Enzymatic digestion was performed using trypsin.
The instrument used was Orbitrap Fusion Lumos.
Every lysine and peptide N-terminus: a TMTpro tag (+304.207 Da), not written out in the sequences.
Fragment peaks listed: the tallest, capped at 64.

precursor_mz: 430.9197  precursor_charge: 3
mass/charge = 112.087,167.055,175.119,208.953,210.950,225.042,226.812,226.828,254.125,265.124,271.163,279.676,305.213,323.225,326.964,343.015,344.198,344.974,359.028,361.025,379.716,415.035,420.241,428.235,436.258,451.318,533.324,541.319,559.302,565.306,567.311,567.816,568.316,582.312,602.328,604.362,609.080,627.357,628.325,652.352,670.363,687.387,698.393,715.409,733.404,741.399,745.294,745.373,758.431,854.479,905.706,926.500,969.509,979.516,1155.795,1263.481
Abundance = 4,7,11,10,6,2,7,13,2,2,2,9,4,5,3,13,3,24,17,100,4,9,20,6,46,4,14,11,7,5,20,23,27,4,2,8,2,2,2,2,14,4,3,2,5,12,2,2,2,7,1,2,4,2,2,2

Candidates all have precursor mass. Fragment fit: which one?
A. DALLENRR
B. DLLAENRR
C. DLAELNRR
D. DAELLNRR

DLAELNRR (C). Matching the b and y ions to the spectrum gives 6 for A, 6 for B, 11 for C and 5 for D.

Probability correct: 99%
Labelled peaks: 175.12 y1 | 279.68 y4²⁺ | 687.39 y5 | 344.20 y5²⁺ | 758.43 y6 | 379.72 y6²⁺ | 436.26 y7²⁺ | 420.24 b1 | 533.32 b2 | 604.36 b3 | 733.40 b4 | 428.24 y3-NH3 | 541.32 y4-NH3 | 271.16 y4-NH3²⁺ | 670.36 y5-NH3 | 741.40 y6-NH3 | 854.48 y7-NH3 | 112.09 immonium R-NH3 | 305.21 cleaved tag